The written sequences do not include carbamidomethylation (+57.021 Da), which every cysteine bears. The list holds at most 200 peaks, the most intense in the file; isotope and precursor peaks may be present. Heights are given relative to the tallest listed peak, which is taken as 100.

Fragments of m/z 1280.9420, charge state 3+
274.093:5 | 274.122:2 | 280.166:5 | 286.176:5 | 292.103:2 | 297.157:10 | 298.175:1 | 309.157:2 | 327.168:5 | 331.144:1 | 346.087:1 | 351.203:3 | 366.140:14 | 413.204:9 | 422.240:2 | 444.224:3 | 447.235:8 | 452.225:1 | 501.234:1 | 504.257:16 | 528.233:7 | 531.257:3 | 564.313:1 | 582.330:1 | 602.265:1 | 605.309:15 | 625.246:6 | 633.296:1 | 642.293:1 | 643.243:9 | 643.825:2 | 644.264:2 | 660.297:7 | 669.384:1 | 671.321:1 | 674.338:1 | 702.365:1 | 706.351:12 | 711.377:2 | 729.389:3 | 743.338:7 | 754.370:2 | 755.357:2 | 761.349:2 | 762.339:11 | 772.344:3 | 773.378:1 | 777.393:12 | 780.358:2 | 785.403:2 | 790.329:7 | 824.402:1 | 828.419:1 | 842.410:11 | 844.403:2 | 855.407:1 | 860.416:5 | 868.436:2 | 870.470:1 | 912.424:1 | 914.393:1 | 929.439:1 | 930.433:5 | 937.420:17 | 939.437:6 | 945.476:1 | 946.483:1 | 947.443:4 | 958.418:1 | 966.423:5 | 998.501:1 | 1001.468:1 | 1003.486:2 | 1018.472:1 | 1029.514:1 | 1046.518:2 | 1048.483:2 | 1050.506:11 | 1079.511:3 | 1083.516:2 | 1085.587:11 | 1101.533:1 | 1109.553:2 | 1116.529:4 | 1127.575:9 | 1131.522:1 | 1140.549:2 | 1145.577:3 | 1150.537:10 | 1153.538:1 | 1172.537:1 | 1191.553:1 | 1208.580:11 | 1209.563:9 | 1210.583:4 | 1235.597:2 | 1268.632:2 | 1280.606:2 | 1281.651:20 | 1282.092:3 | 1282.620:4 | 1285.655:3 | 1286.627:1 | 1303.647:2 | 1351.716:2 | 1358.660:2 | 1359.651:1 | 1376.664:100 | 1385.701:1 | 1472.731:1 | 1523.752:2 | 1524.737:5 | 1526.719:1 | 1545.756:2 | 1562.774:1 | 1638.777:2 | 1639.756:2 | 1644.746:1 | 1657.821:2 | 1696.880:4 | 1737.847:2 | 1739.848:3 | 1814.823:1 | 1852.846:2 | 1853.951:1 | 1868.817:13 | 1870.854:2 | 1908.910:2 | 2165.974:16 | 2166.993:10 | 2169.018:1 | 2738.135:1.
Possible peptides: no peptide assigned

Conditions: Source species: Mus musculus. Experimental condition: strain: NOD; material: pancreatic islets. Digest: trypsin. Instrument for these spectra: timsTOF. Charge deconvolution was applied to those fragments whose charge was readable.